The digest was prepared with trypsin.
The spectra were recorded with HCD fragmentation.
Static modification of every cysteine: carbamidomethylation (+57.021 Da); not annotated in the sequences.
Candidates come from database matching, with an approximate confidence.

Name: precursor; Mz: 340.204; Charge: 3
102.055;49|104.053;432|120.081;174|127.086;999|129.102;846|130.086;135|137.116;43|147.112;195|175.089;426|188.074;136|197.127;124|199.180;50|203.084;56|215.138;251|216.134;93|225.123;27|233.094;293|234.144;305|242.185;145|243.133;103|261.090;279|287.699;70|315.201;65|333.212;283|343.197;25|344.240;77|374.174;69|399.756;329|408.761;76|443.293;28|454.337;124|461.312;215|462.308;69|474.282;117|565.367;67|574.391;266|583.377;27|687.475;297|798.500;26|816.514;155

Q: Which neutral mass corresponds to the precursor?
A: From (m/z − 1.00728) × 3 we get 1017.590 Da.

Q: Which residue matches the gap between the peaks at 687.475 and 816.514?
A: The match is glutamate (E): gap 129.039, residue mass 129.043.

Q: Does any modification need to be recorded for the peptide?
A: No.

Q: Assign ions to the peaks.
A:
129.102 → y1-H2O
104.053 → imm(M)
175.089 → a2
399.756 → y7-H2O^2
234.144 → y2
687.475 → y6
233.094 → internal-ME-CO
333.212 → y3
261.090 → internal-ME
574.391 → y5
215.138 → internal-EL-CO
461.312 → y4
147.112 → y1
816.514 → y7
242.185 → internal-LK
130.086 → y1-NH3
454.337 → internal-LLKV
474.282 → y8^2
243.133 → internal-EL
216.134 → y2-H2O
344.240 → y6^2
408.761 → y7^2
287.699 → y5^2
374.174 → internal-MEL
315.201 → y3-H2O
203.084 → b2
102.055 → imm(E)
443.293 → y4-H2O
225.123 → internal-EL-H2O
798.500 → y7-H2O

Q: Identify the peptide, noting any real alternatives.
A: AMELLKVSK
Chance of being right: 99%

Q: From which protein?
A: Large ribosomal subunit protein eL36 (RPL36, Q9Y3U8), residues 57 to 65.

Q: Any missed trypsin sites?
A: 1 altogether: after K6.